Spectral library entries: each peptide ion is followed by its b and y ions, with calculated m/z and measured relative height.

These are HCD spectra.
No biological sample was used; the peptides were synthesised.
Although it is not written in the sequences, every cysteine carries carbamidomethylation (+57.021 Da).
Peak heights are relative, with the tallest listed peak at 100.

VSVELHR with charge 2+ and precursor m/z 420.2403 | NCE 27
```
175.119:15 = y(1)
187.108:35 = b(2)
277.656:4 = y(4)++
286.176:1 = b(3)
312.178:14 = y(2)
327.190:32 = y(5)++
370.706:42 = y(6)++
415.219:3 = b(4)
425.262:36 = y(3)
554.305:78 = y(4)
653.373:78 = y(5)
665.362:1 = b(6)
740.405:100 = y(6)
```

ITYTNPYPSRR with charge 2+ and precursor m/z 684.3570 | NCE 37
```
175.119:100 = y(1)
215.139:49 = b(2)
331.220:3 = y(2)
378.202:5 = b(3)
388.214:48 = y(6)++
445.236:21 = y(7)++
479.250:10 = b(4)
495.759:21 = y(8)++
515.305:34 = y(4)
577.291:49 = y(9)++
593.293:4 = b(5)
627.815:52 = y(10)++
678.368:8 = y(5)
775.421:74 = y(6)
889.464:23 = y(7)
990.512:17 = y(8)
1153.575:9 = y(9)
1193.595:14 = b(10)
1254.623:3 = y(10)
```

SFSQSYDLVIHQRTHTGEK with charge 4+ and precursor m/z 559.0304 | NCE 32
```
147.113:21 = y(1)
235.108:48 = b(2)
365.188:5 = y(9)+++
434.225:13 = y(4)
473.600:8 = y(12)+++
478.749:9 = y(8)++
547.279:44 = y(9)++
595.308:12 = y(15)+++
603.821:46 = y(10)++
653.355:40 = y(11)++
672.331:6 = y(6)
709.897:40 = y(12)++
767.410:65 = y(13)++
828.432:11 = y(7)
848.942:38 = y(14)++
892.458:100 = y(15)++
900.445:5 = b(15)++
956.487:12 = y(16)++
956.491:12 = y(8)
1093.550:10 = y(9)
1206.634:6 = y(10)
```

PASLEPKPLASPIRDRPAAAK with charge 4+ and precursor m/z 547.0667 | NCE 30
```
147.113:5 = y(1)
169.097:12 = b(2)
256.129:7 = b(3)
362.205:2 = b(7)++
369.213:5 = b(4)
410.732:1 = b(8)++
457.277:2 = y(5)
488.288:36 = y(14)+++
498.256:23 = b(5)
530.986:2 = y(15)+++
563.337:16 = y(16)+++
591.341:2 = y(11)++
595.309:7 = b(6)
626.860:9 = y(12)++
644.046:3 = y(18)+++
673.057:33 = y(19)+++
680.385:2 = b(20)+++
683.402:9 = y(13)++
696.736:37 = y(20)+++
723.404:7 = b(7)
731.928:100 = y(14)++
844.502:11 = y(16)++
```

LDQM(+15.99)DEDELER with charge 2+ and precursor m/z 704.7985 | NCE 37
```
175.119:81 = y(1)
229.118:26 = b(2)
304.162:33 = y(2)
357.177:21 = b(3)
417.246:41 = y(3)
546.288:75 = y(4)
661.315:71 = y(5)
790.358:68 = y(6)
905.385:100 = y(7)
1052.420:17 = y(8)
```

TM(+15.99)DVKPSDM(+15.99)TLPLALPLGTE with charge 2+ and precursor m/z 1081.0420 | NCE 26
```
148.060:1 = y(1)
249.090:1 = b(2)
249.108:1 = y(2)
306.130:2 = y(3)
364.117:2 = b(3)
419.214:1 = y(4)
463.186:5 = b(4)
516.266:100 = y(5)
569.741:1 = b(10)++
591.281:2 = b(5)
626.283:2 = b(11)++
629.350:15 = y(6)
674.810:1 = b(12)++
688.333:1 = b(6)
700.388:2 = y(7)
731.352:2 = b(13)++
766.870:7 = b(14)++
775.365:1 = b(7)
813.472:1 = y(8)
823.412:3 = b(15)++
871.939:2 = b(16)++
890.392:2 = b(8)
910.524:18 = y(9)
928.481:1 = b(17)++
956.992:1 = b(18)++
957.000:1 = y(18)++
1007.515:1 = b(19)++
1023.608:1 = y(10)
1037.428:1 = b(9)
1138.475:1 = b(10)
1251.560:17 = b(11)
1348.612:1 = b(12)
1461.696:4 = b(13)
1532.734:6 = b(14)
1570.803:1 = y(15)
1645.818:23 = b(15)
1698.898:1 = y(16)
```

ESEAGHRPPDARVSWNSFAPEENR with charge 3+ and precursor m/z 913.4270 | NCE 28
```
175.119:9 = y(1)
289.162:22 = y(2)
418.204:9 = y(3)
644.300:10 = y(5)
831.903:100 = y(14)++
862.405:9 = y(7)
895.422:10 = b(16)++
986.469:14 = y(17)++
1047.991:5 = b(19)++
1076.476:70 = b(10)
1161.038:9 = b(21)++
1225.560:7 = b(22)++
```

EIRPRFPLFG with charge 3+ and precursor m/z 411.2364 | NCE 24
```
223.108:13 = y(2)
326.698:1 = b(5)++
399.235:1 = b(3)
400.232:6 = b(6)++
448.759:2 = b(7)++
495.288:1 = y(8)++
496.288:27 = b(4)
505.301:100 = b(8)++
551.830:1 = y(9)++
578.835:23 = b(9)++
652.389:1 = b(5)
```

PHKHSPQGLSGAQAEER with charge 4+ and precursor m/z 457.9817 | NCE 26
```
175.119:6 = y(1)
235.119:6 = b(2)
252.624:7 = y(4)++
304.162:21 = y(2)
316.654:5 = y(5)++
433.204:44 = y(3)
435.222:5 = b(8)++
491.764:7 = b(9)++
504.241:83 = y(4)
535.281:7 = b(10)++
563.791:100 = b(11)++
599.310:99 = b(12)++
632.300:14 = y(5)
663.339:27 = b(13)++
```

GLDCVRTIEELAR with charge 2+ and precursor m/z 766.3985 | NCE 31
```
171.113:3 = b(2)
175.119:37 = y(1)
359.240:25 = y(3)
488.283:26 = y(4)
587.282:5 = b(10)++
617.325:5 = y(5)
623.832:100 = y(10)++
681.346:15 = y(11)++
701.340:12 = b(6)
730.409:4 = y(6)
831.457:32 = y(7)
1044.514:24 = b(9)
1173.557:28 = b(10)
1286.641:4 = b(11)
1357.678:20 = b(12)
```

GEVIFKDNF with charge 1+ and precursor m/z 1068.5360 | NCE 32
```
187.071:20 = b(2)
280.129:3 = y(2)
286.140:100 = b(3)
399.224:29 = b(4)
523.251:45 = y(4)
546.292:10 = b(5)
670.320:31 = y(5)
783.404:10 = y(6)
789.414:20 = b(7)
882.472:3 = y(7)
903.457:8 = b(8)
```

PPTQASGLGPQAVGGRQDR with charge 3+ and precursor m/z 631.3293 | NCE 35
```
175.119:9 = y(1)
195.113:2 = b(2)
296.160:2 = b(3)
424.219:2 = b(4)
495.256:1 = b(5)
542.286:2 = y(10)++
570.797:5 = y(11)++
582.288:1 = b(6)
627.339:2 = y(12)++
631.327:100 = y(5)
639.310:2 = b(7)
655.850:6 = y(13)++
688.349:2 = y(6)
699.366:14 = y(14)++
734.884:17 = y(15)++
752.394:2 = b(8)
798.914:9 = y(16)++
809.415:3 = b(9)
849.438:13 = y(17)++
859.434:4 = b(18)++
897.964:11 = y(18)++
```

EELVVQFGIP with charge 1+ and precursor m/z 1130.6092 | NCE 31
```
116.071:7 = y(1)
259.092:9 = b(2)
372.177:70 = b(3)
471.245:88 = b(4)
561.303:10 = y(5)
570.313:51 = b(5)
698.372:42 = b(6)
845.440:39 = b(7)
902.462:100 = b(8)
1015.546:64 = b(9)
```